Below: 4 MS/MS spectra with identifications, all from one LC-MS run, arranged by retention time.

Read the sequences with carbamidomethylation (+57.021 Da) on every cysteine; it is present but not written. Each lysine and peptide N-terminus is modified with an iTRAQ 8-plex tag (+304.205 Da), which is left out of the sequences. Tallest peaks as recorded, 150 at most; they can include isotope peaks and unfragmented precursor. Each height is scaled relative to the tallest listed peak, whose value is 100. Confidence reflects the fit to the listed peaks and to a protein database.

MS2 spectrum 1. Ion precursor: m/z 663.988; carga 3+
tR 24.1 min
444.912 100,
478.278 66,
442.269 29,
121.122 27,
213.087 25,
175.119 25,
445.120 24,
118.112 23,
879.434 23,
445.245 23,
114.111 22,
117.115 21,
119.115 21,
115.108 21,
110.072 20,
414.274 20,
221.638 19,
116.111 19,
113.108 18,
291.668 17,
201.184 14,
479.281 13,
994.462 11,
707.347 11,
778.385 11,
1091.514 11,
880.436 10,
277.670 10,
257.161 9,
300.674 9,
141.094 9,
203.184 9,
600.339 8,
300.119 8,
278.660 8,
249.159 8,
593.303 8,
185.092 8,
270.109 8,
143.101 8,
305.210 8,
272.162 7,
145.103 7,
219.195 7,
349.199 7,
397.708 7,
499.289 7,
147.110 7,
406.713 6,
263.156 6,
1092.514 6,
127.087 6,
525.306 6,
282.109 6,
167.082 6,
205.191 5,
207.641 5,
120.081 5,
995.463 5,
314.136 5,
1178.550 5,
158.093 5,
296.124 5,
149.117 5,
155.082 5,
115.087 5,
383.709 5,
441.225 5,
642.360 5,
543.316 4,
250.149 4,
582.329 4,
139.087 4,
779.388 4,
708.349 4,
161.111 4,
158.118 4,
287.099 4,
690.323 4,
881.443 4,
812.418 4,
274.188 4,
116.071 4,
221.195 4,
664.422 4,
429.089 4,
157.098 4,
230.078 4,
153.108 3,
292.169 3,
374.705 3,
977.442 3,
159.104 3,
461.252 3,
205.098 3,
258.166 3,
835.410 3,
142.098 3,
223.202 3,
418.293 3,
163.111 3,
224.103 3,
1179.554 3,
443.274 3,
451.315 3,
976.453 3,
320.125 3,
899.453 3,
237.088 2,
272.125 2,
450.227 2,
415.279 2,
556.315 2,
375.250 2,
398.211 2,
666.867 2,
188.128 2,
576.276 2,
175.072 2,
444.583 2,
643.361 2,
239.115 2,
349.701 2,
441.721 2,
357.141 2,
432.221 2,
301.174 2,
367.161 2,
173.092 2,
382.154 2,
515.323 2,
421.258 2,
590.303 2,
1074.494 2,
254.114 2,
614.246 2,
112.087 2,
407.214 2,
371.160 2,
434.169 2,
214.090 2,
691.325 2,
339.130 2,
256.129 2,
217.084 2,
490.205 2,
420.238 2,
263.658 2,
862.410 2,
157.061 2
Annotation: y_1 +R 175.119; y_2 +V 274.188; y_3 +F 421.258; y_4 +G 478.278; y_5 +D 593.303; y_6 +N 707.347; y_7 +A 778.385; y_8 +T 879.434; y_9 +D 994.462; y_10 +P 1091.514; y_11 +S 1178.550; b_1 +H 442.269; b_1++ 221.638; b_2 +T 543.316; b_2++ 272.162; b_3 +G 600.339; b_3++ 300.674; b_4++ +P 349.199; b_5 +N[+0.9840] 812.418; b_5++ 406.713; b_6 +S 899.453; b_6++ 450.227; y_1-NH3 158.093; y_2-NH3 257.161; y_4-NH3 461.252; y_5-NH3 576.276; y_6-NH3 690.323; y_8-NH3 862.410; y_9-H2O 976.453; y_9-NH3 977.442; y_10-NH3 1074.494; b_2-H2O 525.306; b_2-H2O++ 263.156; b_3-H2O 582.329; b_3-H2O++ 291.668; b_5-H2O++ 397.708; b_6-H2O++ 441.225; a_1 414.274; a_2 515.323; GP-CO internal 127.087; GP internal 155.082; SP-CO internal 157.098; SP-H2O internal 167.082; TA internal 173.092; SP internal 185.092; GF internal 205.098; PN[+0.9840] internal 213.087; DT internal 217.084; ND internal 230.078; TGP internal 256.129; GPN[+0.9840] internal 270.109; PN[+0.9840]S-H2O internal 282.109; NDG internal 287.099; PDT-H2O internal 296.124; PN[+0.9840]S internal 300.119; PDT internal 314.136; DGF internal 320.125; GPN[+0.9840]S internal 357.141; TGPN[+0.9840] internal 371.160; NDGF internal 434.169; PDTAND internal 614.246; immonium H 110.072; immonium R-NH3 112.087; cleaved tag 305.210; tag reporter 113.108; tag reporter 114.111; tag reporter 115.108; tag reporter 116.111; tag reporter 117.115; tag reporter 118.112; tag reporter 119.115; tag reporter 121.122; PN[+0.9840] internal isotope 214.090; y_2-NH3 isotope 258.166; b_2-H2O++ isotope 263.658; b_3-H2O++ isotope 292.169; b_3++ isotope 301.174; b_4++ isotope 349.701; b_5-H2O++ isotope 398.211; b_5++ isotope 407.214; a_1 isotope 415.279; b_6-H2O++ isotope 441.721; b_1 isotope 443.274; y_4 isotope 479.281; y_6-NH3 isotope 691.325; y_6 isotope 708.349; y_7 isotope 779.388; y_8 isotope 880.436; y_8 2nd isotope 881.443; y_9 isotope 995.463; y_10 isotope 1092.514; y_11 isotope 1179.554
Match: HTGPN[+0.9840]SPDTANDGFVR
Conf.: high, 99%
PTMs: deamidation on N5 | Formula: C77[13C]7H128N25[15N]O30 | Order taken from the database: none

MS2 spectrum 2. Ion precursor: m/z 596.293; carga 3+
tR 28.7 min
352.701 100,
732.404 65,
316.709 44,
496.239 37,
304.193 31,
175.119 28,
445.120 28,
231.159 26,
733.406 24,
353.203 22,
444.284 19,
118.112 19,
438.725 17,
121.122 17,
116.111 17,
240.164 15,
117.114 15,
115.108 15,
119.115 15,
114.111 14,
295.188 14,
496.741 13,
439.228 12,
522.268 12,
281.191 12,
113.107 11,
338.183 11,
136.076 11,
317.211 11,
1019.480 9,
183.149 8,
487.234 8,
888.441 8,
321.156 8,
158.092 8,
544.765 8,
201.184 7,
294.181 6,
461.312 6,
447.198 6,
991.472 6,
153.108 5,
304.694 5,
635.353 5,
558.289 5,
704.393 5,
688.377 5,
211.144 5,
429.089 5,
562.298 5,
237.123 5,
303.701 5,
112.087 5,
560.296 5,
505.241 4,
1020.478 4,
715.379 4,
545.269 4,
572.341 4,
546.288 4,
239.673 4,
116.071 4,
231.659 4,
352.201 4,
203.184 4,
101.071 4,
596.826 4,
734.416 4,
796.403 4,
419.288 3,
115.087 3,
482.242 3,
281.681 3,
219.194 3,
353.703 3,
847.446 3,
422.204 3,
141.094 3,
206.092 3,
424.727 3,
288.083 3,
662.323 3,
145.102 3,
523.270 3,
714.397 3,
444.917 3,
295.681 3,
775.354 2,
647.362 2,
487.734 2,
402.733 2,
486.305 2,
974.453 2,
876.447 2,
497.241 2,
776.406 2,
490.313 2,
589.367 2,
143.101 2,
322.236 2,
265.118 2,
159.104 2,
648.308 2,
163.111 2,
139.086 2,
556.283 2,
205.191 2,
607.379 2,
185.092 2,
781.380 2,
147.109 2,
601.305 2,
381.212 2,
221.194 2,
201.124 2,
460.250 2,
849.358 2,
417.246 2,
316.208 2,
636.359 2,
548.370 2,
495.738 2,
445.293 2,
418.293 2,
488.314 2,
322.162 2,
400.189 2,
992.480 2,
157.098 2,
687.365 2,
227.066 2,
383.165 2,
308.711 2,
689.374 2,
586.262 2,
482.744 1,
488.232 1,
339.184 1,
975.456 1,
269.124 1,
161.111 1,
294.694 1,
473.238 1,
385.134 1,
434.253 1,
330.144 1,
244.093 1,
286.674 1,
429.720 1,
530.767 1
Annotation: y_1 +R 175.119; y_2 +Y 338.183; y_4 +M[+15.9949]T 586.262; y_6 +PL 796.403; b_1 +R 461.312; b_1++ 231.159; b_2 +Q 589.367; b_2++ 295.188; b_3 +N[+0.9840] 704.393; b_3++ 352.701; b_4++ +G 381.212; b_5 +D 876.447; b_5++ 438.725; b_6 +D 991.472; b_6++ 496.239; b_7++ +P 544.765; b_8++ +L 601.305; y_1-NH3 158.092; y_2-NH3 321.156; y_3-NH3 422.204; y_4-CH4SO 522.268; y_5-CH4SO 635.353; y_6-CH4SO 732.404; y_9-CH4SO 1019.480; b_2-NH3 572.341; b_2-NH3++ 286.674; b_3-NH3 687.365; b_5-H2O++ 429.720; b_6-NH3 974.453; b_6-H2O++ 487.234; PL-CO internal 183.149; PL internal 211.144; TY-CO internal 237.123; QN[+0.9840] internal 244.093; TY internal 265.118; N[+0.9840]GD internal 288.083; GDDP internal 385.134; immonium Q 101.071; immonium R-NH3 112.087; immonium Y 136.076; tag reporter 113.107; tag reporter 114.111; tag reporter 115.108; tag reporter 116.111; tag reporter 117.114; tag reporter 118.112; tag reporter 119.115; tag reporter 121.122; b_1++ isotope 231.659; y_2-NH3 isotope 322.162; y_2 isotope 339.184; b_3++ isotope 353.203; b_3++ 2nd isotope 353.703; b_5++ isotope 439.228; b_6-H2O++ isotope 487.734; b_6-H2O++ 2nd isotope 488.232; b_6++ isotope 496.741; b_6++ 2nd isotope 497.241; y_4-CH4SO isotope 523.270; b_7++ isotope 545.269; y_5-CH4SO isotope 636.359; y_6-CH4SO isotope 733.406; y_6-CH4SO 2nd isotope 734.416; b_6-NH3 isotope 975.456; b_6 isotope 992.480; y_9-CH4SO isotope 1020.478
Match: RQN[+0.9840]GDDPLM[+15.9949]TYR
Conf.: high, 99%
PTMs: deamidation on N3 and oxidation on M9 | Formula: C67[13C]7H119N22[15N]O26S | Order taken from the database: M9-T10

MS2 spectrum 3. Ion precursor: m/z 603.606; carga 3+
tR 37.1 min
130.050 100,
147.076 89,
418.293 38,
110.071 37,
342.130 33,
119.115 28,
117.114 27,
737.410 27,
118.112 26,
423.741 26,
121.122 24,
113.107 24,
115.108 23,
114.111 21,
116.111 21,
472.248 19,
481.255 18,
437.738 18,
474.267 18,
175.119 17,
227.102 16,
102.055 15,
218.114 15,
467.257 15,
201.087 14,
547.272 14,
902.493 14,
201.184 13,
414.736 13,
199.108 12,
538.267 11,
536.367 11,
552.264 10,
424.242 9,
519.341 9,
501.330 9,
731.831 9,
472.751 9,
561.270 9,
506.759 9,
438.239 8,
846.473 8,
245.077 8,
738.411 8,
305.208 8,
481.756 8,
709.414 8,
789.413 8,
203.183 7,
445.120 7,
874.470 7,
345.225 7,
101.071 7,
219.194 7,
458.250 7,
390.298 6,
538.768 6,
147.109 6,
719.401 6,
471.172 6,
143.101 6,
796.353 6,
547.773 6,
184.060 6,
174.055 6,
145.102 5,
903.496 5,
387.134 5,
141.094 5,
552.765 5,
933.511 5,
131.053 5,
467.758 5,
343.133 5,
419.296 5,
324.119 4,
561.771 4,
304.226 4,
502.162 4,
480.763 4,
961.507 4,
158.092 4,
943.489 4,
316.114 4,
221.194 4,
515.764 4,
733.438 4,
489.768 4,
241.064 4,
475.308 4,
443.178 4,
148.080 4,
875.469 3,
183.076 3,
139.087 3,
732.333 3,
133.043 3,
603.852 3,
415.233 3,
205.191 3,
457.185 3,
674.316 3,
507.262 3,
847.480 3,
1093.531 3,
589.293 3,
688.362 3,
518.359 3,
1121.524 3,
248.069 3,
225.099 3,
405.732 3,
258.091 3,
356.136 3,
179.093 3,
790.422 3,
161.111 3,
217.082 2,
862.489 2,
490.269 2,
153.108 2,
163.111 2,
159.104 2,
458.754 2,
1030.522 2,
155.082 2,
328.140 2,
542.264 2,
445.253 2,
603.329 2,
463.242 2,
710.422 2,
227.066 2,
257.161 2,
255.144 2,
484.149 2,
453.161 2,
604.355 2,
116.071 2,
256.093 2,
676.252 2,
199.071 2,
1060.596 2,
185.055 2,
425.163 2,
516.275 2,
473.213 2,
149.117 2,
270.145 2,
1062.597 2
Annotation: y_1 +Q 147.076; y_2 +A 218.114; b_1 +L 418.293; b_2 +T 519.341; b_3 +W[+31.9898] 737.410; b_4 +H 874.470; b_4++ 437.738; b_5 +S 961.507; b_5++ 481.255; b_6 +C 1121.524; b_6++ 561.270; b_8++ +PE 674.316; b_9++ +D 731.831; b_10++ +E 796.353; y_1-NH3 130.050; y_2-NH3 201.087; b_2-H2O 501.330; b_3-H2O 719.401; b_5-H2O 943.489; b_5-H2O++ 472.248; b_6-H2O++ 552.264; a_1 390.298; a_3 709.414; a_4 846.473; a_5 933.511; a_6 1093.531; PE-CO internal 199.108; ED-CO internal 217.082; HS internal 225.099; ED-H2O internal 227.066; PE internal 227.102; ED internal 245.077; SC internal 248.069; CP internal 258.091; DEA internal 316.114; PED-H2O internal 324.119; W[+31.9898]H-CO internal 328.140; PED internal 342.130; W[+31.9898]H internal 356.136; CPE internal 387.134; TW[+31.9898]H internal 457.185; PEDE internal 471.172; CPED internal 502.162; immonium Q 101.071; immonium E 102.055; immonium H 110.071; immonium C(cam) 133.043; cleaved tag 305.208; tag reporter 113.107; tag reporter 114.111; tag reporter 115.108; tag reporter 116.111; tag reporter 117.114; tag reporter 118.112; tag reporter 119.115; tag reporter 121.122; y_1-NH3 isotope 131.053; y_1 isotope 148.080; PED internal isotope 343.133; b_1 isotope 419.296; b_4++ isotope 438.239; b_5-H2O++ isotope 472.751; b_5++ isotope 481.756; b_6-H2O++ isotope 552.765; b_6++ isotope 561.771; a_3 isotope 710.422; b_9++ isotope 732.333; b_3 isotope 738.411; a_4 isotope 847.480; b_4 isotope 875.469
Match: LTW[+31.9898]HSCPEDEAQ
Conf.: fairly high, 90%
PTMs: dioxidation on W3 | Formula: C69[13C]7H113N20[15N]O28S | Order taken from the database: P7-E8

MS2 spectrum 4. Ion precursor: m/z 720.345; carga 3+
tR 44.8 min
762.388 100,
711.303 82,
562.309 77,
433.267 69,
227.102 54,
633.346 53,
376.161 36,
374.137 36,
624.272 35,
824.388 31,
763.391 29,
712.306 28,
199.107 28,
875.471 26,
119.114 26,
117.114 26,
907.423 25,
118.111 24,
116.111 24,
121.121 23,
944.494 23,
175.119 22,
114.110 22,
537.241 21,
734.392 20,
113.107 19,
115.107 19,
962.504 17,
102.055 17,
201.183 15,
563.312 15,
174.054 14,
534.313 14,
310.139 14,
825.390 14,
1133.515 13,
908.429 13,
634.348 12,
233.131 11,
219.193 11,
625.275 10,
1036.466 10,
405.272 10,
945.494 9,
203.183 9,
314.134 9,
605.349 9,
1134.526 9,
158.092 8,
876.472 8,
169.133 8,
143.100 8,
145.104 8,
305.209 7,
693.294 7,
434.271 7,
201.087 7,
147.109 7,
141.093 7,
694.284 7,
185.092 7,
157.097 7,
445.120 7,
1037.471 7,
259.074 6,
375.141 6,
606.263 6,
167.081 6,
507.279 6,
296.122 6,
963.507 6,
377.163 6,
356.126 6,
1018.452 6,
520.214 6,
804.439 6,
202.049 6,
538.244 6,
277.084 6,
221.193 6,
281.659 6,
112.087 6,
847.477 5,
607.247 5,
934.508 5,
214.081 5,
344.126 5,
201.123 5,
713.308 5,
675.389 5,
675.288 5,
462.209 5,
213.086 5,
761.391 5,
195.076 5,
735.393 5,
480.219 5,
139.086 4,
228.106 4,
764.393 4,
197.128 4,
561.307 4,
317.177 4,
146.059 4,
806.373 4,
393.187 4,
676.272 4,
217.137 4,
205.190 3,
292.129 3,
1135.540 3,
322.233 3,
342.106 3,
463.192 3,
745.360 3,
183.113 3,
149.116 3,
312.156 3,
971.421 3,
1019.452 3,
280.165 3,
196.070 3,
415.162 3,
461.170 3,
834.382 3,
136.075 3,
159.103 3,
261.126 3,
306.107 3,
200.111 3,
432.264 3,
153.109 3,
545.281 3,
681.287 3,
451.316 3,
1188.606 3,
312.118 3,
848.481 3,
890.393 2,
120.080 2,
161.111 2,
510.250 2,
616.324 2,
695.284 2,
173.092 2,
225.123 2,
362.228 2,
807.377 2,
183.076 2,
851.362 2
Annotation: y_1 +R 175.119; y_2 +W[+31.9898] 393.187; y_3 +S 480.219; y_4 +G 537.241; y_5 +S 624.272; y_6 +S 711.303; y_7 +I 824.388; y_8 +M[+15.9949] 971.421; b_1 +Q 433.267; b_2 +E 562.309; b_3 +A 633.346; b_4 +E 762.388; b_5 +L 875.471; b_6 +S 962.504; b_8 +PE 1188.606; y_1-NH3 158.092; y_2-NH3 376.161; y_3-H2O 462.209; y_3-NH3 463.192; y_4-NH3 520.214; y_5-H2O 606.263; y_5-NH3 607.247; y_6-H2O 693.294; y_6-NH3 694.284; y_7-H2O 806.373; y_8-CH4SO 907.423; y_9-CH4SO 1036.466; y_10-CH4SO 1133.515; b_2-NH3 545.281; b_3-NH3 616.324; b_4-NH3 745.360; b_6-H2O 944.494; a_1 405.272; a_2 534.313; a_3 605.349; a_4 734.392; a_5 847.477; a_6 934.508; SP-CO internal 157.097; SP-H2O internal 167.081; EA-CO internal 173.092; EA-H2O internal 183.076; LS-H2O internal 183.113; SP internal 185.092; PE-CO internal 199.107; EA internal 201.087; LS internal 201.123; PE internal 227.102; M[+15.9949]I-CO internal 233.131; EM[+15.9949]-H2O internal 259.074; M[+15.9949]I internal 261.126; EM[+15.9949] internal 277.084; SPE-H2O internal 296.122; SW[+31.9898] internal 306.107; SPE internal 314.134; PEM[+15.9949]-H2O internal 356.126; PEM[+15.9949] internal 374.137; SPEM[+15.9949] internal 461.170; immonium E 102.055; immonium R-NH3 112.087; cleaved tag 305.209; tag reporter 113.107; tag reporter 114.110; tag reporter 115.107; tag reporter 116.111; tag reporter 117.114; tag reporter 118.111; tag reporter 119.114; tag reporter 121.121; PE-CO internal isotope 200.111; PE internal isotope 228.106; PEM[+15.9949] internal isotope 375.141; y_2-NH3 isotope 377.163; b_1 isotope 434.271; y_4 isotope 538.244; b_2 isotope 563.312; y_5 isotope 625.275; b_3 isotope 634.348; y_6-NH3 isotope 695.284; y_6 isotope 712.306; y_6 2nd isotope 713.308; a_4 isotope 735.393; b_4 isotope 763.391; b_4 2nd isotope 764.393; y_7-H2O isotope 807.377; y_7 isotope 825.390; a_5 isotope 848.481; b_5 isotope 876.472; y_8-CH4SO isotope 908.429; b_6-H2O isotope 945.494; b_6 isotope 963.507; y_9-CH4SO isotope 1037.471; y_10-CH4SO isotope 1134.526; y_10-CH4SO 2nd isotope 1135.540
Match: QEAELSPEM[+15.9949]ISSGSW[+31.9898]R
Conf.: fairly high, 90%
PTMs: oxidation on M9 and dioxidation on W15 | Formula: C83[13C]7H143N24[15N]O34S | Order taken from the database: P7-E8

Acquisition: Material from Rattus rattus was analysed. Rat INS-1E insulinoma cells were treated with palmitate or thapsigargin over a time course (0, 4, 16, 24 h) in biological duplicate, each set labelled with iTRAQ 8-plex. The study maps the beta-cell proteome response to lipotoxicity and ER stress. Experimental condition: material: INS-1E insulinoma cells; strain: INS-1E. Protease used: trypsin. Instrument: LTQ Orbitrap Velos, HCD.